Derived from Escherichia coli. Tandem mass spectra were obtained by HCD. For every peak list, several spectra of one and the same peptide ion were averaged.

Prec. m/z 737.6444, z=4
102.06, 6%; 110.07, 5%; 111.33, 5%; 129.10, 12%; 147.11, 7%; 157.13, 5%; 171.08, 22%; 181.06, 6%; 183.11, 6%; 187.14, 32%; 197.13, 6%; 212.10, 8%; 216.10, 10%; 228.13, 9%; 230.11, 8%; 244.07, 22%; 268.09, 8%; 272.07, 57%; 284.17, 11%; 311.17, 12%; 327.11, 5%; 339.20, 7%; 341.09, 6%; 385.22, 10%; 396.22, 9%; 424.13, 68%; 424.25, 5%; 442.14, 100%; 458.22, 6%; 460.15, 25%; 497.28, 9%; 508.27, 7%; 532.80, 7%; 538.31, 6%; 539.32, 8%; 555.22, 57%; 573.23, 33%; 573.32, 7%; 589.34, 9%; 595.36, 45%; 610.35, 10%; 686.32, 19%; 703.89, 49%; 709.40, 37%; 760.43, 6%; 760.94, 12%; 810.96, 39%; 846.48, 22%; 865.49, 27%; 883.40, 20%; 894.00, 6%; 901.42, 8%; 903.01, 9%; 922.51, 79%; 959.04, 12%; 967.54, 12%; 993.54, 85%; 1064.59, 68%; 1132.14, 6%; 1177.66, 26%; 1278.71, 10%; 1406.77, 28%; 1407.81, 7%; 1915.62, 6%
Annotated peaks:
y1 +K 147.11
y2 +H 284.17
y3 +T 385.22
y5 +PL 595.36
y6 +N 709.40
y8 +GV 865.49
y9 +G 922.51
y10 +A 993.54
y10^2 497.28
y11 +A 1064.59
y11^2 532.80
y12 +L 1177.66
y12^2 589.34
y13 +T 1278.71
y15 +GA 1406.77
y15^2 703.89
y16^2 +L 760.43
y17^2 +T 810.96
y18^2 +A 846.48
y19^2 +L 903.01
y20^2 +E 967.54
b2 +Q[-17.0265]C[+57.0215] 272.07
b4 +ST 460.15
b5 +L 573.23
b6 +L 686.32
b8 +NT 901.42
y1-H2O 129.10
y7-NH3^2 396.22
y19-H2O^2 894.00
y20-NH3^2 959.04
b3-H2O 341.09
b4-H2O 442.14
b5-H2O 555.22
b8-H2O 883.40
a2 244.07
internal NP 212.10
internal NT 216.10
internal LN 228.13
internal GAT 230.11
internal VNP 311.17
internal VNPL 424.25
internal NTIE 458.22
E immonium 102.06
H immonium 110.07
Proposed sequence: Q[-17.0265]C[+57.0215]STLLNTIELATLGATLAAGGVNPLTHK
P(correct): 0.99
Elemental formula: C128H215N35O42S
Theoretical neutral mass: 2946.5485 Da
Cleavages seen: 22 of 28
Protein: Glutaminase 1 (glsA1, P77454)
Residues: 195-223
Protein's organism: Escherichia coli